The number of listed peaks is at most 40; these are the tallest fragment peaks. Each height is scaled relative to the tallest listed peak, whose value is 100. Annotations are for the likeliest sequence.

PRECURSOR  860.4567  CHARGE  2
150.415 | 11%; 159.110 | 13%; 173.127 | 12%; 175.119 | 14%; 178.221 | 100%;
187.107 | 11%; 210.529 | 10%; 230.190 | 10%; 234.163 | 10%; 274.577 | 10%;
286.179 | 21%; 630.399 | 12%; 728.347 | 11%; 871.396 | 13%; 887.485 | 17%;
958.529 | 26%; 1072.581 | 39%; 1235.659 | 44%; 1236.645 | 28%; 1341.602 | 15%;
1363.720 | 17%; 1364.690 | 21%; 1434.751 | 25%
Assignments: y1 at 175.119; y5 at 630.399; y7 at 887.485; y8 at 958.529; y9 at 1072.581; y10 at 1235.659; y11 at 1363.720; y12 at 1434.751; b2 at 187.107; b3 at 286.179; a2 at 159.110
Suggested sequence: SVVAQYNAEQLLTQR
Est. probability: 99%
Mods: none
Calculated monoisotopic mass: 1718.8951 Da
Precursor mass error: +2.1 ppm
Matched intensity: 49%
Backbone bonds with an ion: 9 of 14
Protein match: Uncharacterized protein (I4F81_011575, A0ACC3CG78)
Neutral mass: 1718.899 Da

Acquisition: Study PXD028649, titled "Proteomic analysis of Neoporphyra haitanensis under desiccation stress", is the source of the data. The sample was sourced from Pyropia haitanensis. Sample conditions: material: thalli; treatment: hydrated (control). Peptides were produced with trypsin as the protease. Spectra were recorded on Orbitrap Fusion Lumos using HCD fragmentation.